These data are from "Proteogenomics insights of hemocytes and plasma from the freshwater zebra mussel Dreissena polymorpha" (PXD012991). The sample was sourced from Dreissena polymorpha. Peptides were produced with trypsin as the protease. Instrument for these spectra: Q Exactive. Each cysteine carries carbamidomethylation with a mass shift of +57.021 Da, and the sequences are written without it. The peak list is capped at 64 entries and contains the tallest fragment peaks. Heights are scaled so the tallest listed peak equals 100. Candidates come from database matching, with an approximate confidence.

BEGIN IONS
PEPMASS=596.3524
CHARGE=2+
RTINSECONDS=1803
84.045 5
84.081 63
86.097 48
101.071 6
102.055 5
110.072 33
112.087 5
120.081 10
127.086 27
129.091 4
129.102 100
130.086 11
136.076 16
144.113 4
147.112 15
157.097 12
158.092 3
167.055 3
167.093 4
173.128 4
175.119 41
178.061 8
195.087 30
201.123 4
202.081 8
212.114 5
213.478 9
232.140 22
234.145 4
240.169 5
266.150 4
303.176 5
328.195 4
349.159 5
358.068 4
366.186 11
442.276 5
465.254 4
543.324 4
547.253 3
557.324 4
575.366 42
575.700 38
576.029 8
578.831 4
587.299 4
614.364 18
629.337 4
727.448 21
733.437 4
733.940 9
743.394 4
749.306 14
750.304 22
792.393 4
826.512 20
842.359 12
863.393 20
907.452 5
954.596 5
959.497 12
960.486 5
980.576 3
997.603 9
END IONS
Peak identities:
175.119 y1
442.276 y4
543.324 y5
614.364 y6
727.448 y7
826.512 y8
997.603 y9
195.087 b2
366.186 b3
465.254 b4
158.092 y1-NH3
328.195 y3-NH3
980.576 y9-NH3
349.159 b3-NH3
167.093 a2
86.097 imm. L/I
110.072 imm. H
112.087 imm. R-NH3
Likeliest peptide: GHK[Carbamyl]VLATPAVR
Certainty: very likely
Modifications: carbamylation on K3 | Chemical formula: C52H90N18O14 | Calculated mass: 1190.6884 Da | Mass error: +1.6 ppm | Share of listed intensity explained: 32% | Cleavages seen: 7 of 10 | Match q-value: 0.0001 | Protein match: Dihydrolipoamide acetyltransferase component of pyruvate dehydrogenase complex (DPMN_092180, A0A9D4L3F9) | Species: Dreissena polymorpha | Precursor neutral mass: 1190.690 Da | Order not shown by the fragments: G1-H2, P8-V10